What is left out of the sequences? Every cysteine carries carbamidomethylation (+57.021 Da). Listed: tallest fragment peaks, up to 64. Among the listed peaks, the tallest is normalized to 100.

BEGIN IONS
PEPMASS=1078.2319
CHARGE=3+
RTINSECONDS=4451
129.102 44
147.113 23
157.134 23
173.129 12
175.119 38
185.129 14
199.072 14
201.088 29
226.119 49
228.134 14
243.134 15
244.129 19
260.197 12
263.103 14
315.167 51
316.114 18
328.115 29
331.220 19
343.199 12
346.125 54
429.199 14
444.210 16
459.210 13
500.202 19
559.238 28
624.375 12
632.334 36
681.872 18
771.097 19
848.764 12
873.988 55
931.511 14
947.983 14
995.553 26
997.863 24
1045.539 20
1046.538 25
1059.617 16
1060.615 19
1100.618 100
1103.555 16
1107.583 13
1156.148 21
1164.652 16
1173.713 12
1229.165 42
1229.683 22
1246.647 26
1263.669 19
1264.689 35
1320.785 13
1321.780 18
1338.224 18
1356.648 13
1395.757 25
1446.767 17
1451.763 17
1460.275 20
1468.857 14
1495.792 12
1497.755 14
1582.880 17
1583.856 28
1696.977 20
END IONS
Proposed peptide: [Acetyl]-SLAEDFAEQPIKDAVITVPVFFNQAERR (very strong)
Elemental formula: C146H226N38O45; Calculated mass: 3231.6564 Da; Error: +5.4 ppm; Backbone bonds with an ion: 15 of 27; From protein: Hypoxia up-regulated protein 1 (HYOU1, Q9Y4L1); Observed mass: 3231.674 Da
Peak assignments: y1 175.119, b2 243.134, int(KDA) 315.167, int(AED) 316.114, y2 331.220, int(LAED) 429.199, int(PIKDAV) 624.375, y10++ 632.334, y11++ 681.872, y15++ 873.988, y16++ 931.511, y17++ 995.553, y19++ 1100.618, y20-NH3++ 1156.148, y20++ 1164.652, y21++ 1229.165, y10-NH3 1246.647, y10 1263.669, y22++ 1264.689, y23++ 1338.224, y24++ 1395.757, y12-NH3 1446.767, y25-NH3++ 1451.763, y25++ 1460.275, y26++ 1495.792

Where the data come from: Organism(s): Homo sapiens. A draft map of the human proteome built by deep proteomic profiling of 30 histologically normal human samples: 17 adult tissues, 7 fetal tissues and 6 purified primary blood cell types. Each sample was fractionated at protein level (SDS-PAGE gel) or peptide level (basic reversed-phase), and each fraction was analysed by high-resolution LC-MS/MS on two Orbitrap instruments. Sample details: clinical group: histologically normal; time: fetal; material: heart; extract: basic reversed-phase peptide fractionation; method: basic reversed-phase fractionation, LTQ Orbitrap Elite; fraction: 20. Enzyme used for proteolysis: trypsin. Spectra were acquired by HCD fragmentation.